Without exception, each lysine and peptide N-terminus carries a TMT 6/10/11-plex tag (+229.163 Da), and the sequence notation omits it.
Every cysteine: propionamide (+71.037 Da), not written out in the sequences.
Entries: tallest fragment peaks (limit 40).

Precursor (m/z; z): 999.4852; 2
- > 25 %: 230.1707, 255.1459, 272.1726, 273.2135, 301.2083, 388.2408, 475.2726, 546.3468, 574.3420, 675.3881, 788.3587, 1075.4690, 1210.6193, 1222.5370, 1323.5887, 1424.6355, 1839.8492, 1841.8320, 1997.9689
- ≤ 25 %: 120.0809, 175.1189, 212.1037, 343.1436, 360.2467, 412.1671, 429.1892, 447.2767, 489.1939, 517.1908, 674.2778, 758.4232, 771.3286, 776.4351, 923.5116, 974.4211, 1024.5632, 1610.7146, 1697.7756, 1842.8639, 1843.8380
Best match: ASSVTTFTGEPNMCPR
Estimated probability: 99%
Mods: only the fixed ones
Calculated mass: 1996.9549 Da
Mass error: +0.5 ppm
Share of listed intensity explained: 88%
Bonds covered: 11 of 15
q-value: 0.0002
Measured neutral mass: 1996.956 Da
Stretches of unproven order: G9-E10, P11-C14
Marked peaks: y6 = 788.3587 | tag ion = 230.1707 | precursor = 1997.9689 | b3 = 475.2726 | y12 = 1424.6355 | b10 = 1210.6193 | b1 = 301.2083 | b4 = 574.3420 | y2-NH3 = 255.1459 | b2 = 388.2408 | a1 = 273.2135 | y11 = 1323.5887 | a4 = 546.3468 | y2 = 272.1726 | b5 = 675.3881 | y10 = 1222.5370 | y9 = 1075.4690 | b6 = 776.4351 | internal PN = 212.1037 | y15 = 1697.7756 | internal PNM = 343.1436 | y8 = 974.4211 | b7 = 923.5116 | a3 = 447.2767 | y3-NH3 = 429.1892 | internal PNMC = 517.1908 | a2 = 360.2467 | imm. F = 120.0809 | y1 = 175.1189 | y5-NH3 = 674.2778 | b8 = 1024.5632 | b6-H2O = 758.4232 | y6-NH3 = 771.3286

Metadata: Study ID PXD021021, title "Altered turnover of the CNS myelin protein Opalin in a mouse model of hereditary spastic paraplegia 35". Source organism: Mus musculus. Sample details: material: brain myelin; mixed conditions: wild type and FA2H knockout at 6, 13 and 17 months. Protease used: trypsin. Source instrument: LTQ Orbitrap Velos. These are deconvoluted peaks, so an ion of higher charge, the precursor included, can appear at its 1+ m/z.